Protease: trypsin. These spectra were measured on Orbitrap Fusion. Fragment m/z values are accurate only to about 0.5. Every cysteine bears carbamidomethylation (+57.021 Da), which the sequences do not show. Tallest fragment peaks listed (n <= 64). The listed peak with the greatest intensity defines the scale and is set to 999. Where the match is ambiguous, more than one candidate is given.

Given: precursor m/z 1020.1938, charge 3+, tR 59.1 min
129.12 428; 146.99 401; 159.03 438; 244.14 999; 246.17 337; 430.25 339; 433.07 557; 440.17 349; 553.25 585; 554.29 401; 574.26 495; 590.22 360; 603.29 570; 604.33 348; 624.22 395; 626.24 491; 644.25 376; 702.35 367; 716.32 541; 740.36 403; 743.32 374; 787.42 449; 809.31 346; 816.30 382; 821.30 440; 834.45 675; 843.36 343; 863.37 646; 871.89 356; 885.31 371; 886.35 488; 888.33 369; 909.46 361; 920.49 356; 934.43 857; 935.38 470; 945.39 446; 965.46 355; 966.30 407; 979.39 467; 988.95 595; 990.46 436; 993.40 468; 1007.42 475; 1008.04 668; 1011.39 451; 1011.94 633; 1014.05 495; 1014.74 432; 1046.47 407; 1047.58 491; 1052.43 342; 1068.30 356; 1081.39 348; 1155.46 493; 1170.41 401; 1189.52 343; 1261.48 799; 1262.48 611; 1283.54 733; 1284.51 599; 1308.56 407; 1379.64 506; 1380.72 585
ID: VAVADFVKPSPAGTTWGLGGTCVNVGCIPK (confidence 0.90)
PTMs: only the fixed ones; Theoretical neutral mass: 3057.5416 Da; Precursor error: +5.9 ppm; Cleavages seen: 11 of 29; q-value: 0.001; Order taken from the database: V1-F6, K8-T15, W16-G17, G19-T21, N24-V25, G26-I28
Peak identities: {"y1": 146.99, "immonium W": 159.03, "y2": 244.14, "y5": 574.26, "b6": 603.29, "b7": 702.35, "y7": 787.42, "y15^2": 809.31, "b17^2": 843.36, "y8": 886.35, "b9-H2O": 909.46, "y9": 1046.47, "y12": 1261.48, "y12 13C": 1262.48}